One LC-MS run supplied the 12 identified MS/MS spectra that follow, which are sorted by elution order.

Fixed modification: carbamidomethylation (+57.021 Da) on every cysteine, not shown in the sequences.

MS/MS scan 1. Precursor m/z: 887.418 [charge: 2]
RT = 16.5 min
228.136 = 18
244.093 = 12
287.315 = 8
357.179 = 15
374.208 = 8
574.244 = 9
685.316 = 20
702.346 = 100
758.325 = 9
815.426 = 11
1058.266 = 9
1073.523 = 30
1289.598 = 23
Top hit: INEQSEGSNLPSEQNK
Estimated confidence: probable, 90%
Not ruled out: none
Modifications: none; Chemical formula: C71H116N22O31; Theoretical neutral mass: 1772.8177 Da; Residues the ladder does not order: I1-N2, S5-E6, S8-N9, P11-K16
Fragment matches: 228.14 is b2; 244.09 is int. NE; 357.18 is b3; 685.32 is y6-NH3; 702.35 is y6; 758.33 is b7; 815.43 is y7; 1073.52 is y10; 1289.60 is y12

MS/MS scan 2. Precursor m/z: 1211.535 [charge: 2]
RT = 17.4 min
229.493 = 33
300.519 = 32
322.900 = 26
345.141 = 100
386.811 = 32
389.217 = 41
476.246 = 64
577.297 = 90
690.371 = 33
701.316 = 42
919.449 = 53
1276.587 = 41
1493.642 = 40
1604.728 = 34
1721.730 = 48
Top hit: SEQLNETQDTNNENDITSNQK
Estimated confidence: probable, 90%
Not ruled out: none
Modifications: none; Chemical formula: C94H152N30O45; Theoretical neutral mass: 2421.0528 Da; Residues the ladder does not order: S1-Q3, L4-E6, T7-T10, N11-E13, N14-D15, N19-K21
Fragment matches: 345.14 is b3; 389.22 is y3; 476.25 is y4; 577.30 is y5; 690.37 is y6; 701.32 is b6; 919.45 is y8; 1276.59 is y11; 1721.73 is y15

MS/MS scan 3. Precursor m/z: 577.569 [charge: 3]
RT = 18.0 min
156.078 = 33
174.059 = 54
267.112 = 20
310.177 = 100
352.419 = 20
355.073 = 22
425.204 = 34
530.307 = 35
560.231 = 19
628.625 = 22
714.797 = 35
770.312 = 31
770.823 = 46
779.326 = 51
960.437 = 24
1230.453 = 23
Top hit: [+42.0106]-MESDEHDEYKDYK
Estimated confidence: probable, 90%
Not ruled out: none
Modifications: acetylation on the N-terminus; Chemical formula: C73H103N17O30S; Theoretical neutral mass: 1729.6777 Da; Residues the ladder does not order: S3-H6, D7-K10, Y12-K13
Fragment matches: 174.06 is b1; 267.11 is int. EH; 310.18 is y2; 425.20 is y3; 714.80 is y11^2+; 770.31 is y12-H2O^2+; 779.33 is y12^2+; 960.44 is y7

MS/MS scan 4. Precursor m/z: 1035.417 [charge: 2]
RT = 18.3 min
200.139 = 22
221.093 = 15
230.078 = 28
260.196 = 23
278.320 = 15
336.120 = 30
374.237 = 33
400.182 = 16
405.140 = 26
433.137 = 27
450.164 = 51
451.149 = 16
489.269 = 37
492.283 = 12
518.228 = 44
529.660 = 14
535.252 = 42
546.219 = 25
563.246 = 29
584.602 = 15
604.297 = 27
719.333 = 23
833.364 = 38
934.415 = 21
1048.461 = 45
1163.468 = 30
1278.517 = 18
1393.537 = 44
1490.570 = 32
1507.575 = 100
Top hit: YGDNINDDDNTNDDDNIK
Estimated confidence: secure, 99%
Not ruled out: none
Modifications: none; Chemical formula: C81H120N24O40; Theoretical neutral mass: 2068.8094 Da; Residues the ladder does not order: Y1-G2, I17-K18
Fragment matches: 221.09 is b2; 230.08 is int. DN; 260.20 is y2; 336.12 is b3; 374.24 is y3; 400.18 is int. GDNI; 433.14 is b4-NH3; 450.16 is b4; 489.27 is y4; 535.25 is a5; 546.22 is b5-NH3; 563.25 is b5; 604.30 is y5; 719.33 is y6; 833.36 is y7; 934.42 is y8; 1048.46 is y9; 1163.47 is y10; 1278.52 is y11; 1393.54 is y12; 1490.57 is y13-NH3; 1507.58 is y13

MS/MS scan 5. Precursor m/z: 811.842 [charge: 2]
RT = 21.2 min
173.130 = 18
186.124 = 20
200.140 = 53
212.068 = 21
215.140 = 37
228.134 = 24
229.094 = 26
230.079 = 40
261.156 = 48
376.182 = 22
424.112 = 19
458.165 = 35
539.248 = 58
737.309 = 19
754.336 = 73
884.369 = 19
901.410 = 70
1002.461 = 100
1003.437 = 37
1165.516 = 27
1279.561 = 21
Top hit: DNNNYTFSQYDNK
Estimated confidence: secure, 99%
Not ruled out: none
Modifications: none; Chemical formula: C69H95N19O27; Theoretical neutral mass: 1621.6645 Da; Residues the ladder does not order: D1-N2, S8-Q9, N12-K13
Fragment matches: 212.07 is b2-H2O; 229.09 is int. NN; 230.08 is b2; 261.16 is y2; 376.18 is y3; 458.17 is b4; 539.25 is y4; 737.31 is y6-NH3; 754.34 is y6; 884.37 is y7-NH3; 901.41 is y7; 1002.46 is y8; 1165.52 is y9; 1279.56 is y10

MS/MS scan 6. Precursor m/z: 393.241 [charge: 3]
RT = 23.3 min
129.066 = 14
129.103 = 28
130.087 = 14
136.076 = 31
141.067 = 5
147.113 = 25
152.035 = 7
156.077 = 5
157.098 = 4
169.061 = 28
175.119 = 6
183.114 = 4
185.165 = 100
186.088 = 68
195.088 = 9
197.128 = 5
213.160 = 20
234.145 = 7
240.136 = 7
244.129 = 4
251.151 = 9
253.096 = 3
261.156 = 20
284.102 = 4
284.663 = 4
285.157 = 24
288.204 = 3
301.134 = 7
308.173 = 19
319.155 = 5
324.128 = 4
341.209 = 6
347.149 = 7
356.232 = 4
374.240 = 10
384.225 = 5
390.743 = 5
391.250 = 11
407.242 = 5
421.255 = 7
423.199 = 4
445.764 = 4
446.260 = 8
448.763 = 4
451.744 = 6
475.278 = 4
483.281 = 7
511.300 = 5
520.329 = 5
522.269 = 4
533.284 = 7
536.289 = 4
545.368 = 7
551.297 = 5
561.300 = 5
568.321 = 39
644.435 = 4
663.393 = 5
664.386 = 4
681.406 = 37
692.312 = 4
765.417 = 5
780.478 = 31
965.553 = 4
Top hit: LVGQVIGHLNK
Estimated confidence: secure, 99%
Not ruled out: none
Modifications: none; Chemical formula: C53H92N16O14; Theoretical neutral mass: 1176.6979 Da; Residues the ladder does not order: L1-V2, G3-Q4
Fragment matches: 129.10 is y1-H2O; 130.09 is y1-NH3; 147.11 is y1; 157.10 is int. VG; 185.17 is a2; 186.09 is int. GQ; 195.09 is int. GH; 213.16 is b2; 244.13 is y2-NH3; 251.15 is int. HL; 261.16 is y2; 284.66 is y5^2+; 285.16 is int. VGQ; 308.17 is int. IGH; 341.21 is y6^2+; 356.23 is y3-H2O; 374.24 is y3; 384.23 is int. VGQV; 390.74 is y7^2+; 407.24 is int. VIGH; 421.26 is int. IGHL; 446.26 is y8-NH3^2+; 483.28 is y9^2+; 511.30 is y4; 551.30 is y5-NH3; 568.32 is y5; 664.39 is y6-NH3; 681.41 is y6; 780.48 is y7; 965.55 is y9

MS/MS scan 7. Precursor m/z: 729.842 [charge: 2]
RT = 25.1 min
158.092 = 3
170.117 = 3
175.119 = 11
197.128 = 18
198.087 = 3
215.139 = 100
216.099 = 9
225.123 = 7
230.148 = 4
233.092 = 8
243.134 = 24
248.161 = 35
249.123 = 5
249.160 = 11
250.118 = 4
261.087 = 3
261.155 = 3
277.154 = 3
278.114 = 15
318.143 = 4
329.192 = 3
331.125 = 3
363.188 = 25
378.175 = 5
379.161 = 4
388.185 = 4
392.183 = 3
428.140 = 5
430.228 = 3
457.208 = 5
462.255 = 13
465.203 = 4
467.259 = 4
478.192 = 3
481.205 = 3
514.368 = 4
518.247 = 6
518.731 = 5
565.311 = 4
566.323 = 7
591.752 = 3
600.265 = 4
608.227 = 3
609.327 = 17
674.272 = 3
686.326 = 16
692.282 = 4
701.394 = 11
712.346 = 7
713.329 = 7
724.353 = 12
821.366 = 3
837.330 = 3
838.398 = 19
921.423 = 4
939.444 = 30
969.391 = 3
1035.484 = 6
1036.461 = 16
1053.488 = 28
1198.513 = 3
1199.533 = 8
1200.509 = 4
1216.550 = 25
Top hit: EIYNTNDFVDTK
Estimated confidence: secure, 99%
Not ruled out: none
Modifications: none; Chemical formula: C64H95N15O24; Theoretical neutral mass: 1457.6674 Da; Residues the ladder does not order: E1-I2, T11-K12
Fragment matches: 198.09 is int. NT-H2O; 215.14 is a2; 216.10 is int. NT; 225.12 is b2-H2O; 230.15 is y2-H2O; 243.13 is b2; 248.16 is y2; 249.16 is int. IY-CO; 250.12 is int. YN-CO; 277.15 is int. IY; 278.11 is int. YN; 331.13 is int. TND; 363.19 is y3; 379.16 is int. YNT; 388.19 is b3-H2O; 462.26 is y4; 478.19 is int. TNDF; 518.25 is y9-H2O^2+; 518.73 is y9-NH3^2+; 600.27 is y10-NH3^2+; 609.33 is y5; 724.35 is y6; 821.37 is y7-NH3; 838.40 is y7; 939.44 is y8; 1035.48 is y9-H2O; 1036.46 is y9-NH3; 1053.49 is y9; 1199.53 is y10-NH3; 1216.55 is y10

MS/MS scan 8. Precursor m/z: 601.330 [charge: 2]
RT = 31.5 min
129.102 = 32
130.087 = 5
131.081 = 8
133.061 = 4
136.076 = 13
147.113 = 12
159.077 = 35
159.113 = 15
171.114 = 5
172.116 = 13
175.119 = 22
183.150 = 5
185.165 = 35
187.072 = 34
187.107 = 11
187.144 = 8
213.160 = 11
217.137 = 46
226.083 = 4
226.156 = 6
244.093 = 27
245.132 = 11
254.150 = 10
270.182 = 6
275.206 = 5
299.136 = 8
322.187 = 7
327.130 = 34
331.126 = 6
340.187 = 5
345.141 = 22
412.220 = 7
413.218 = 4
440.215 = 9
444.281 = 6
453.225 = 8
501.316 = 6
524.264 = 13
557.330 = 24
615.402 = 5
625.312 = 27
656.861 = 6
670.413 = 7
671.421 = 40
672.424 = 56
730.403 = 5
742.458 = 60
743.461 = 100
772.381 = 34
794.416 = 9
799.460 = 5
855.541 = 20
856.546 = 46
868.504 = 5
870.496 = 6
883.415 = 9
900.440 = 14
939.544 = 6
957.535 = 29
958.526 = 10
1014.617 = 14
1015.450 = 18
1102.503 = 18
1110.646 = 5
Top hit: MLSAELPLEAK
Estimated confidence: probable, 90%
Not ruled out: none
Modifications: none; Chemical formula: C53H92N12O17S; Theoretical neutral mass: 1200.6424 Da; Residues the ladder does not order: M1-L2, P7-A10
Fragment matches: 129.10 is y1-H2O; 130.09 is y1-NH3; 147.11 is y1; 217.14 is a2; 245.13 is b2; 557.33 is y5; 670.41 is y6; 799.46 is y7; 870.50 is y8; 957.54 is y9
Likely co-fragmented peptide: VSDQFTAMFR, 2+, precursor 601.29. Ions: 175.12 is y1; 187.11 is b2; 322.19 is y2; 524.26 is y4; 625.31 is y5; 772.38 is y6; 900.44 is y7; 1102.50 is y9

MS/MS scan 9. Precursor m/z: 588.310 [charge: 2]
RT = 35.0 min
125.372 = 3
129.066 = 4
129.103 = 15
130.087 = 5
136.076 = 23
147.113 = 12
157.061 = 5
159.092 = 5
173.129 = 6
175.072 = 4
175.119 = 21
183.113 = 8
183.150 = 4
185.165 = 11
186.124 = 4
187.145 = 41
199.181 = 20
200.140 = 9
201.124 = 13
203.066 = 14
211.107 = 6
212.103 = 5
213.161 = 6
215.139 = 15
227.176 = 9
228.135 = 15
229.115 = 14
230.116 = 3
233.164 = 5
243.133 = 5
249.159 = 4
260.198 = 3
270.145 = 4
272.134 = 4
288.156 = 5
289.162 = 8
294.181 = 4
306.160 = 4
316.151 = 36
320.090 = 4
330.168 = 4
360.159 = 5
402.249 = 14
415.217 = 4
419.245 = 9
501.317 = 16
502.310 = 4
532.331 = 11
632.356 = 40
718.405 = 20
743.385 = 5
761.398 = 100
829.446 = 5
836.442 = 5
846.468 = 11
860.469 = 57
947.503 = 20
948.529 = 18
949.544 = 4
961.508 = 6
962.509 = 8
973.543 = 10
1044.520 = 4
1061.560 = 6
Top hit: SDIVEMVLNR
Estimated confidence: secure, 99%
Not ruled out: none
Modifications: none; Chemical formula: C49H86N14O17S; Theoretical neutral mass: 1174.6016 Da; Residues the ladder does not order: S1-D2
Fragment matches: 175.07 is a2; 175.12 is y1; 185.17 is int. IV-CO; 200.14 is int. LN-CO; 203.07 is b2; 213.16 is int. IV; 228.14 is int. LN; 272.13 is y2-NH3; 288.16 is a3; 289.16 is y2; 316.15 is b3; 360.16 is int. VEM; 402.25 is y3; 415.22 is b4; 501.32 is y4; 632.36 is y5; 743.39 is y6-H2O; 761.40 is y6; 860.47 is y7; 973.54 is y8

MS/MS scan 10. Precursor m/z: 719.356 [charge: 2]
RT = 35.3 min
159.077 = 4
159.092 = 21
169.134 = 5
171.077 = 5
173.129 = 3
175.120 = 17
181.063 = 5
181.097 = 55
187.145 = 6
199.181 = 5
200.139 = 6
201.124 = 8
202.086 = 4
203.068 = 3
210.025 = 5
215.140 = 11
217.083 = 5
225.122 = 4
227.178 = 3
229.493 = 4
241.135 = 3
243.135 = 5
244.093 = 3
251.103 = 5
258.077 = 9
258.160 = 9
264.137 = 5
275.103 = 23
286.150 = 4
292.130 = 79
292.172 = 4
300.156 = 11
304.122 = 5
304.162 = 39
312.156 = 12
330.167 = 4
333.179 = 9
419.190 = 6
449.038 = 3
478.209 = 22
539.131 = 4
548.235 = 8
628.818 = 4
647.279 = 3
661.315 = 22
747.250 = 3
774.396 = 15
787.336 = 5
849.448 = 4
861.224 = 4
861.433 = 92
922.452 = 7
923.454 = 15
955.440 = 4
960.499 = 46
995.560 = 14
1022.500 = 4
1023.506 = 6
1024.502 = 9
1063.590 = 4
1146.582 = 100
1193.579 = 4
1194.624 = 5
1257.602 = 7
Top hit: YQWVSILEDER
Estimated confidence: secure, 99%
Not ruled out: none
Modifications: none; Chemical formula: C65H96N16O21; Theoretical neutral mass: 1436.6936 Da; Residues the ladder does not order: Y1-Q2
Fragment matches: 159.09 is Imm-W; 173.13 is int. SI-CO; 175.12 is y1; 199.18 is int. IL-CO; 201.12 is int. SI; 215.14 is int. LE-CO; 225.12 is int. LE-H2O; 227.18 is int. IL; 243.14 is int. LE; 264.14 is a2; 275.10 is b2-NH3; 286.15 is y2-H2O; 292.13 is b2; 304.16 is y2; 419.19 is y3; 478.21 is b3; 548.24 is y4; 628.82 is y10-H2O^2+; 647.28 is b5-NH3; 661.32 is y5; 774.40 is y6; 861.43 is y7; 960.50 is y8; 1146.58 is y9; 1257.60 is y10-NH3

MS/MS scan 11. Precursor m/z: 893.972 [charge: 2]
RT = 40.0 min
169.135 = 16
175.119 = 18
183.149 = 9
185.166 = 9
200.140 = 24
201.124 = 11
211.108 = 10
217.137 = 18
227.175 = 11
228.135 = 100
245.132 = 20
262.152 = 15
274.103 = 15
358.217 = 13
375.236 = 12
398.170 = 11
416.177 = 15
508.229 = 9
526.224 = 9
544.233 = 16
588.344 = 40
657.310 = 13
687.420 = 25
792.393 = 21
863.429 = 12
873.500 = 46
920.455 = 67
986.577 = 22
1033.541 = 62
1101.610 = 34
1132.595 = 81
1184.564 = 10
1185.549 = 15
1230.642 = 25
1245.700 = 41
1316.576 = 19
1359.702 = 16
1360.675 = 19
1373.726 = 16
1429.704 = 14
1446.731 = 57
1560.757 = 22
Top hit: INISEEDLWVNVISR
Estimated confidence: secure, 99%
Not ruled out: none
Modifications: none; Chemical formula: C79H127N21O26; Theoretical neutral mass: 1785.9261 Da; Residues the ladder does not order: I1-N2, N11-V12
Fragment matches: 175.12 is y1; 200.14 is a2; 201.12 is int. IS; 211.11 is b2-NH3; 228.14 is b2; 262.15 is y2; 375.24 is y3; 588.34 is y5; 687.42 is y6; 873.50 is y7; 986.58 is y8; 1101.61 is y9; 1230.64 is y10; 1359.70 is y11; 1429.70 is y12-NH3; 1446.73 is y12

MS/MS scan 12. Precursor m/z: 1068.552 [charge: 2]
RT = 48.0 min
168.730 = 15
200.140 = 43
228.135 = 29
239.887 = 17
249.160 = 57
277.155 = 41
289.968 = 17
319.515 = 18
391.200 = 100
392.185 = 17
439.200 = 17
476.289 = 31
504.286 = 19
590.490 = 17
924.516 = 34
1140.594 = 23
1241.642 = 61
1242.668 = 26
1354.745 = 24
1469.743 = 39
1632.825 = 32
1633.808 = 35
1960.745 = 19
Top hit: YINIYDITSEGPLSFLYK
Estimated confidence: probable, 90%
Not ruled out: none
Modifications: none; Chemical formula: C102H150N20O30; Theoretical neutral mass: 2135.0827 Da; Residues the ladder does not order: Y1-I2, S9-E10, G11-K18
Fragment matches: 200.14 is int. IN-CO; 228.14 is int. IN; 249.16 is a2; 277.16 is b2; 391.20 is b3; 392.19 is int. IYD; 476.29 is a4; 504.29 is b4; 924.52 is y8; 1140.59 is y10; 1241.64 is y11; 1354.75 is y12; 1469.74 is y13; 1632.83 is y14

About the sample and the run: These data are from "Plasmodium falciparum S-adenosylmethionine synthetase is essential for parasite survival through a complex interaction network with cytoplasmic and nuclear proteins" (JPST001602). Digestion enzyme: trypsin. Ions fragmented via HCD.